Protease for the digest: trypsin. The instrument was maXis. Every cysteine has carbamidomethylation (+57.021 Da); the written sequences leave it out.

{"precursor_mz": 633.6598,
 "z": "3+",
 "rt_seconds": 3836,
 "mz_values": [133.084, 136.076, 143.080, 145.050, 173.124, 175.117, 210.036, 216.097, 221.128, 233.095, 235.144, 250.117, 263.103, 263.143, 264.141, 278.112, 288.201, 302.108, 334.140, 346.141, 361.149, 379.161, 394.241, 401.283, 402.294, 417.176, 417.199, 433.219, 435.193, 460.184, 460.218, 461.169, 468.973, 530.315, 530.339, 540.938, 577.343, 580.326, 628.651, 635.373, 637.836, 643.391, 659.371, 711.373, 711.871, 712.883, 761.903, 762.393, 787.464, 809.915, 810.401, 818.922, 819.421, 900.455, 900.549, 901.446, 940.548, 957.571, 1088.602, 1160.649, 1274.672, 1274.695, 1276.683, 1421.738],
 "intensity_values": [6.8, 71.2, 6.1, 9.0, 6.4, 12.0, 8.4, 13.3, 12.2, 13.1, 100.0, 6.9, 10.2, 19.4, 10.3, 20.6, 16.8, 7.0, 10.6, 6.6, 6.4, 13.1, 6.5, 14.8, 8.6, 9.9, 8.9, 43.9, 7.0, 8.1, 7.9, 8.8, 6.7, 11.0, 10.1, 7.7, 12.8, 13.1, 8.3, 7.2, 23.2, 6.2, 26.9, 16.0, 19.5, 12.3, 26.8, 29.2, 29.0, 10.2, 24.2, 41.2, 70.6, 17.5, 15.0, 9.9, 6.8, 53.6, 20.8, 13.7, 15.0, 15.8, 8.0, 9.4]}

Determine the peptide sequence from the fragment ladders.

A precursor at m/z 633.6598 with charge 3+ means a neutral mass of 1897.958 Da.

Stepping through the y ions from the C-terminus, beginning from water plus a proton (19.018):
y1 175.117: +156.099 = R
y2 288.201: +113.084 = L/I
y3 401.283: +113.082 = L/I
y4 530.339: +129.056 = E
y5 659.371: +129.032 = E
y6 787.464: +128.093 = K
y7 900.549: +113.085 = L/I
y8 957.571: +57.022 = G
y9 1088.602: +131.031 = M
y ion 1274.672: +186.070 = tentatively W, or A + D, or E + G, order unknown
y ion 1421.738: +147.066 = F
From the last y ion up to MH+: 477.23 = residues not identified by this step

That gives (477.23 Da)F(186.070 Da)MGLKEELLR; these steps do not settle the rest. Read L as L or I.

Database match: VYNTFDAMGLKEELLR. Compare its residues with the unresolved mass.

VYNT accounts for the 477.23 gap (calc. 477.222).
DA accounts for the 186.070 gap (calc. 186.064).
Calculated mass 1897.961 Da; observed 1897.958 Da.

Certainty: 99%
Peak identities: Imm-Y (136.076) | y1 (175.117) | internal NT (216.097) | a2 (235.144) | internal YN-CO (250.117) | internal FD (263.103) | b2 (263.143) | internal YN (278.112) | y2 (288.201) | internal FDA (334.140) | internal YNT-H2O (361.149) | internal YNT (379.161) | y6(2+) (394.241) | y3 (401.283) | b4-H2O (460.218) | y4 (530.339) | y10(2+) (580.326) | y11(2+) (637.836) | y5 (659.371) | y12(2+) (711.373) | y12(2+) isotope (711.871) | y13(2+) (761.903) | y6 (787.464) | y14-H2O(2+) (809.915) | y14-NH3(2+) (810.401) | y14(2+) (818.922) | y14(2+) isotope (819.421) | y15(2+) (900.455) | y7 (900.549) | y8-NH3 (940.548) | y8 (957.571) | y9 (1088.602) | y11 (1274.672) | y12 (1421.738)